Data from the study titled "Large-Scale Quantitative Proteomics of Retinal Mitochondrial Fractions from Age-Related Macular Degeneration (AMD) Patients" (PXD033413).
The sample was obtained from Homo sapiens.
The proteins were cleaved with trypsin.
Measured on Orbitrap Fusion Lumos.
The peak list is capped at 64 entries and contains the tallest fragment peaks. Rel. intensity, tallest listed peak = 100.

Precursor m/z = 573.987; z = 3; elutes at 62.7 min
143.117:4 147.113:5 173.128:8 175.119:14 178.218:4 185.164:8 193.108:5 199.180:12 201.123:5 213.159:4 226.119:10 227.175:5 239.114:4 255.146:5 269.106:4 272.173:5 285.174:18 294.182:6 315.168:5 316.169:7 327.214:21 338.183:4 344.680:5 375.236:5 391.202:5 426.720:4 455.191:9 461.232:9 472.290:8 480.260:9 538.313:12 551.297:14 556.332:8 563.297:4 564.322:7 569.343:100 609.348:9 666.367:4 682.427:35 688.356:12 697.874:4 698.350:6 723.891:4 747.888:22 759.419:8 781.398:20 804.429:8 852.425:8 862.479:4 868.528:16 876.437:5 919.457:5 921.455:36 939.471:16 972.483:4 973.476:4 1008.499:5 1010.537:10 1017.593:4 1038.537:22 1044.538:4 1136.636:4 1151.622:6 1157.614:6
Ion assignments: y1 +R at 175.119 | y2 +P at 272.173 | y4 +SL at 472.290 | y5 +P at 569.343 | y5²⁺ at 285.174 | y6 +L at 682.427 | y8 +SV at 868.528 | b3 +RAV at 327.214 | b6 +PGG at 538.313 | b7 +A at 609.348 | b8 +G at 666.367 | b9 +D at 781.398 | b9²⁺ at 391.202 | b10 +A at 852.425 | b10²⁺ at 426.720 | b11 +S at 939.471 | b12 +V at 1038.537 | b13 +L at 1151.622 | y2-NH3 at 255.146 | b11-H2O at 921.455 | b11-H2O²⁺ at 461.232 | a12 at 1010.537 | internal SL-CO at 173.128 | internal VL-CO at 185.164 | internal SL at 201.123 | internal VL at 213.159 | internal PGGAGD at 455.191
Sequences that fit: {"RAVPGGAGDASVLPSLPR": "99%"}
PTMs: none
Chemical formula: C74H126N24O23
Theoretical neutral mass: 1718.9428 Da
Matched intensity: 64%
Taxon: Homo sapiens
Cleavage: one end was not made by the enzyme
Stretches of unproven order: R1-V3, P4-G6, S15-L16